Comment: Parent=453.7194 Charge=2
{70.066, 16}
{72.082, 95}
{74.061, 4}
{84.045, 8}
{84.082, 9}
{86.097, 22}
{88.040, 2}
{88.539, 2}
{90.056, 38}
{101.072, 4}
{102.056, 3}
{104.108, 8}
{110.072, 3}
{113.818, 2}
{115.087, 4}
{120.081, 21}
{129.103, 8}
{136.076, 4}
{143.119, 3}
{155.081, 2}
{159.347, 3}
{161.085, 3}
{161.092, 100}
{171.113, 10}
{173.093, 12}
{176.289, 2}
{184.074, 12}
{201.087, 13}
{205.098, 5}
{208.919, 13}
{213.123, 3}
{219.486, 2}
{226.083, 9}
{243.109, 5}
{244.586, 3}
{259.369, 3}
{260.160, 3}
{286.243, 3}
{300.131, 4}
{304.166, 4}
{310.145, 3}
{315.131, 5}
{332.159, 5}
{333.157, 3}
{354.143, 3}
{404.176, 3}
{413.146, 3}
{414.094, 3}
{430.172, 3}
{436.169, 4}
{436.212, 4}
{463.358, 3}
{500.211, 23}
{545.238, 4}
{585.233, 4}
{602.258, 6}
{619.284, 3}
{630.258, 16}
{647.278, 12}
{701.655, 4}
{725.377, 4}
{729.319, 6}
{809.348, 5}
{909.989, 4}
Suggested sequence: AENQGFVAA - 0.99
Mods: none
Monoisotopic mass: 905.4243 Da
Intensity explained: 66%
Bonds covered: 6 of 8
Protein match: AP-5 complex subunit beta-1 (AP5B1, Q2VPB7)
Residues: 646-654
Protein's organism: Homo sapiens
Neutral mass: 905.424 Da
Fragment annotation: 72.082: Imm-V, 84.045: Imm-E-H2O, 90.056: y1, 101.072: Imm-Q, 102.056: Imm-E, 120.081: Imm-F, 143.119: VA-CO internal, 161.092: y2, 171.113: VA internal, 173.093: a2, 201.087: b2, 205.098: GF internal, 243.109: NQ internal, 260.160: y3, 300.131: NQG internal, 304.166: GFV internal, 315.131: b3, 333.157: QGF internal, 500.211: b5, 619.284: a6, 630.258: b6-NH3, 647.278: b6, 729.319: b7-NH3

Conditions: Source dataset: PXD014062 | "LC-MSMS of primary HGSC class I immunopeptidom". Species sampled: Homo sapiens. Sample conditions: material: ovarian tumor tissue; clinical group: high-grade serous ovarian carcinoma; extract: MHC class I immunoprecipitated peptides (W6/32). Digestion protocol: none (no protease). Spectra were acquired on Q Exactive HF.